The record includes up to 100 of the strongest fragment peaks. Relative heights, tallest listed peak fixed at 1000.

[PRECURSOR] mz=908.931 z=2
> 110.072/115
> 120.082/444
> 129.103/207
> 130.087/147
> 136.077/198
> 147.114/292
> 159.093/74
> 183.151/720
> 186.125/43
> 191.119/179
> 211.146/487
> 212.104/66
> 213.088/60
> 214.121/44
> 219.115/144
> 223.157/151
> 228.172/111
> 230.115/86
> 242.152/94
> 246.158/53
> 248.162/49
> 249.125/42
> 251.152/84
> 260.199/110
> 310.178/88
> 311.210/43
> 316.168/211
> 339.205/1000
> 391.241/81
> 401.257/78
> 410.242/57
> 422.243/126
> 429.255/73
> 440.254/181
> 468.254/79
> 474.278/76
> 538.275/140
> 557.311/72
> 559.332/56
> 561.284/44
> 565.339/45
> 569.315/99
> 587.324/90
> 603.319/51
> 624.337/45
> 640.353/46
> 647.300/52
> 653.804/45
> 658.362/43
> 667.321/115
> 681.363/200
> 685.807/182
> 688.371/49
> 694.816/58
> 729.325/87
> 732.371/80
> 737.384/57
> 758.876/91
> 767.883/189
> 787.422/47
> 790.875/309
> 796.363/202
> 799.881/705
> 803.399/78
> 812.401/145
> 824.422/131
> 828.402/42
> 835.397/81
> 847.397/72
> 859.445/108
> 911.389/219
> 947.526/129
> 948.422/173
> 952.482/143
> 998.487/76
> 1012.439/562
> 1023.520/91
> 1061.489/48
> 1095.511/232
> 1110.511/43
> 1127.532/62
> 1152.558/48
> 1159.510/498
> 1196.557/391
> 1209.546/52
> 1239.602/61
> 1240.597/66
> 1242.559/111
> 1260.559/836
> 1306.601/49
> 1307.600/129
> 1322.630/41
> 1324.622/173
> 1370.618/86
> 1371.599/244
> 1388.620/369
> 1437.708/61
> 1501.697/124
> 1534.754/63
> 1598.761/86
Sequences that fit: {"FAPLQTFTDEEM(ox)MIK": "95%", "FAPLQTFTDEEMM(ox)IK": "5%"}
Modified residues: oxidation on M12; Molecular formula: C81H125N17O26S2; Theoretical neutral mass: 1815.8423 Da; Protein match: Short/branched chain specific acyl-CoA dehydrogenase, mitochondrial (ACADSB, P45954); Position in protein: 51-65; Organism: Homo sapiens; Observed mass: 1815.847 Da
Peak annotations, assuming the first:
120.08 imm F
129.10 y1-H2O
130.09 y1-NH3
147.11 y1
183.15 internal-PL-CO
191.12 a2
211.15 internal-PL
212.10 internal-QT-H2O
219.12 b2
230.12 internal-QT
242.15 internal-LQ
249.13 internal-TF
260.20 y2
316.17 b3
339.21 internal-PLQ
391.24 y3
401.26 a4
410.24 internal-APLQ
429.26 b4
440.25 internal-PLQT
474.28 y4-CH4SO
538.28 y4
557.31 b5
587.32 internal-PLQTF
603.32 y5-CH4SO
640.35 b6-H2O
658.36 b6
667.32 y5
685.81 y11-H2O++
688.37 internal-PLQTFT
694.82 y11++
767.88 y13-CH4SO++
787.42 b7-H2O
790.88 y13-H2O++
796.36 y6
799.88 y13++
803.40 y14-CH4SO++
835.40 y14++
847.40 y7-CH4SO
911.39 y7
1012.44 y8
1095.51 y9-CH4SO
1159.51 y9
1196.56 y10-CH4SO
1242.56 y10-H2O
1260.56 y10
1324.62 y11-CH4SO
1370.62 y11-H2O
1371.60 y11-NH3
1388.62 y11
1437.71 y12-CH4SO
1501.70 y12
1534.75 y13-CH4SO
1598.76 y13

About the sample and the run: The origin of the sample is Homo sapiens. Fragmentation was carried out by HCD.